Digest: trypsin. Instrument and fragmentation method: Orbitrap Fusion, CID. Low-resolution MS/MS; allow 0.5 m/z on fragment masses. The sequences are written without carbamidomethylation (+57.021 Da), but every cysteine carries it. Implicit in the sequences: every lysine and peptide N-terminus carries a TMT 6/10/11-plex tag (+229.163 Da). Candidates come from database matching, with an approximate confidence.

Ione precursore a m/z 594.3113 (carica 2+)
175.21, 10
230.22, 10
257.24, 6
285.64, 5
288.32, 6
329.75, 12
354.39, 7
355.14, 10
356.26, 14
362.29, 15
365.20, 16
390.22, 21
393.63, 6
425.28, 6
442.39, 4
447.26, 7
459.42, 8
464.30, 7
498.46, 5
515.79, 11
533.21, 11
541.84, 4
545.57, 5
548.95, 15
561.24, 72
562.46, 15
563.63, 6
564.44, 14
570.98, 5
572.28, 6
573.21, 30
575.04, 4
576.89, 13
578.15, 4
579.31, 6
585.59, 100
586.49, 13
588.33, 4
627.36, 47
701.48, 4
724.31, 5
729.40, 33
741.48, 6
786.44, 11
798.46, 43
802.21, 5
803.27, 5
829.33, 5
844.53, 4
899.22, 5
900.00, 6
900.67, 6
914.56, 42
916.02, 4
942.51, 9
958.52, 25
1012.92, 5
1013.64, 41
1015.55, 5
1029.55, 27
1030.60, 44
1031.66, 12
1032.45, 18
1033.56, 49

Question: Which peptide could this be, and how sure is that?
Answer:
  CGNPAGQVR: confident

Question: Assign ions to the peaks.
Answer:
* 175.21 = y1+
* 230.22 = y4++
* 257.24 = y2-NH3+
* 362.29 = a1+
* 390.22 = b1+
* 447.26 = b2+
* 459.42 = y4+
* 533.21 = a3+
* 561.24 = b3+
* 585.59 = precursor-H2O++
* 627.36 = y6+
* 701.48 = a5+
* 724.31 = y7-NH3+
* 729.40 = b5+
* 741.48 = y7+
* 786.44 = b6+
* 798.46 = y8+
* 914.56 = b7+
* 1013.64 = b8+

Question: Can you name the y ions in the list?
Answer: y1, y4, y6, y7 and y8.

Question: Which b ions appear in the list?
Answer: b1, b2, b3, b5, b6, b7 and b8.

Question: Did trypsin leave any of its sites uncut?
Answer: No missed sites.

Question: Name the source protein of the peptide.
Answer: Glycoside hydrolase family 25 protein (PAPYR_7846, A0ABQ8UC13), residues 82 to 90.